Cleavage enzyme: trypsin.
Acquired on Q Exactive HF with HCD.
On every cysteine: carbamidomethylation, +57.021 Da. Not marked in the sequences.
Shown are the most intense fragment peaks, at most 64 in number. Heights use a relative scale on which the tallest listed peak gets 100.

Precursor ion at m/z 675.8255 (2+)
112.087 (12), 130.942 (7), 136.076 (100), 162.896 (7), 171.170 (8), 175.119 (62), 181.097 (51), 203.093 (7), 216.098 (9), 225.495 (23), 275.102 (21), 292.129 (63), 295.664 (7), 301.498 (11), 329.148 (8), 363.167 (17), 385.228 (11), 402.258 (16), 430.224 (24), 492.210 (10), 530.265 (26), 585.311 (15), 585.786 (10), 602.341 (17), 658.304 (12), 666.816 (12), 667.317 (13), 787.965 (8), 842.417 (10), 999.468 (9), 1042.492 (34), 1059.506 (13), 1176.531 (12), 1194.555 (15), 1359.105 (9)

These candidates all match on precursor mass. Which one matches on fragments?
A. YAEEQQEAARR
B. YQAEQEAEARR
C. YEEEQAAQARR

Best fit: B
Matches (b and y ions) = 4 for A, 9 for B and 3 for C.

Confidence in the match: 99%
Ion assignments: immonium R-NH3 (112.09), immonium Y (136.08), y(1) (175.12), b(2)-NH3 (275.10), b(2) (292.13), int QAE (329.15), b(3) (363.17), y(3)-NH3 (385.23), y(3) (402.26), y(7)^2+ (430.22), b(4) (492.21), y(9)^2+ (530.27), y(5)-NH3 (585.31), y(10)-NH3^2+ (585.79), y(5) (602.34), precursor-H2O^2+ (666.82), precursor-NH3^2+ (667.32), y(7)-NH3 (842.42), y(9)-NH3 (1042.49), b(10) (1176.53)